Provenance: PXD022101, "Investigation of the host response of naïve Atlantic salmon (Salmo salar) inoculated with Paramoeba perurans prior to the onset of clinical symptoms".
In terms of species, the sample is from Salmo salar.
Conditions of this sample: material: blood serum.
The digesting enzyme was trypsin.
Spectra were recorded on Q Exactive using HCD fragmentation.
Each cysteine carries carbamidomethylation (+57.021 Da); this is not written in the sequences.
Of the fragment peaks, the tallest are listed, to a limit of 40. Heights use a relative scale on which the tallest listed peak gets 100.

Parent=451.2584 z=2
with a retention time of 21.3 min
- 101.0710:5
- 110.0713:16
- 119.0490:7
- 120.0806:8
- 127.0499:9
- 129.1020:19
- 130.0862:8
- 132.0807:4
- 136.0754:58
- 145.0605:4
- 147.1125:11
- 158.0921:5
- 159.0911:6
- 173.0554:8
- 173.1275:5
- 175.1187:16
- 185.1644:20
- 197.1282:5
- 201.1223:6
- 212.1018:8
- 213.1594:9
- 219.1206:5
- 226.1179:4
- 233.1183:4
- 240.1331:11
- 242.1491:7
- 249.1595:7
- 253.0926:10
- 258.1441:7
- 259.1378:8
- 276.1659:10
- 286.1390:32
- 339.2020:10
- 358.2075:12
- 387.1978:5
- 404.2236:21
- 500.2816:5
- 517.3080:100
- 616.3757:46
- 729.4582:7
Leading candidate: GDLVLQTR
Certainty: confident, 99%
Mass error: -0.7 ppm
Matched intensity: 58%
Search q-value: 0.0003
Organism: Salmo salar
Observed mass: 900.502 Da
Order not shown by the fragments: G1-D2
What each peak is: 517.3080 y4, 616.3757 y5, 286.1390 b3, 404.2236 y3, 185.1644 internal LV-28, 175.1187 y1, 276.1659 y2, 213.1594 internal LV, 173.0554 b2, 259.1378 y2-17, 729.4582 y6, 258.1441 a3, 242.1491 internal LQ, 158.0921 y1-17, 387.1978 y3-17, 500.2816 y4-17, 101.0710 Imm-Q, 145.0605 a2